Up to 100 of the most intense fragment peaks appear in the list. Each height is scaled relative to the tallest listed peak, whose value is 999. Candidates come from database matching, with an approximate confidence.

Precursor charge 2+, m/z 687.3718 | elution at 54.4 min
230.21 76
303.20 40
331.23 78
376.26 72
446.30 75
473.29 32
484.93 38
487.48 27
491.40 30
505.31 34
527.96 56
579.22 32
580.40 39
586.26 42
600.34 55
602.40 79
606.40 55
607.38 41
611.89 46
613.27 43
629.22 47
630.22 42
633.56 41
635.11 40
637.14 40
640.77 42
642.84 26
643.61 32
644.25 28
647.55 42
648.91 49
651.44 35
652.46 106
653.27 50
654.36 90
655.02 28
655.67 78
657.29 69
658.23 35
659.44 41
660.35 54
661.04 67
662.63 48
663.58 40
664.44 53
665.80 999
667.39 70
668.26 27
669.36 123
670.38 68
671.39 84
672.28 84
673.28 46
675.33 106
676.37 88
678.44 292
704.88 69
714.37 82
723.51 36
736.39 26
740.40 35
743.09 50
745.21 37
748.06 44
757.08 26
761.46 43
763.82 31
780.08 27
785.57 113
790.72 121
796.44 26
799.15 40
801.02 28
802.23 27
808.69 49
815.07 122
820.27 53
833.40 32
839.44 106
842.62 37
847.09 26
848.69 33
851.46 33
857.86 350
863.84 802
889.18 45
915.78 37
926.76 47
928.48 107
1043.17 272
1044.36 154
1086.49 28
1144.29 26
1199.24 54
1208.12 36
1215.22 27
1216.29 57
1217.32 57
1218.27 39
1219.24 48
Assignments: 446.30 y4, 761.46 y6, 331.23 b1, 613.27 b4, 928.48 b6, 1086.49 b8, 303.20 a1, 678.44 p-18^2
Proposed peptide: [TMT6plex]-TPGQWETGLR
Chance of being right: 90%
Modifications: a TMT 6/10/11-plex tag on the N-terminus
Theoretical neutral mass: 1372.7302 Da
Error: -0.8 ppm
From protein: Disintegrin and metalloproteinase domain-containing protein 12 (ADAM12, O43184)
Position in protein: 876-885
Species: Homo sapiens
Observed mass: 1372.729 Da
Order not fixed by the main ion series: P2-Q4, W5-E6, T7-G8, L9-R10

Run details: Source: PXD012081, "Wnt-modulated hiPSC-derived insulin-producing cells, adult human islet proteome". Derived from Homo sapiens. Conditions of this sample: run type: fraction series; material: hiPSC-derived pancreatic endocrine cells and adult pancreatic islets (mixed in TMT pool); extract: basic pH reversed-phase peptide fraction. Cleaved with trypsin. Fragment spectra were generated by CID and measured on Orbitrap Fusion. Fragment masses are of low resolution, good to about 0.5 m/z.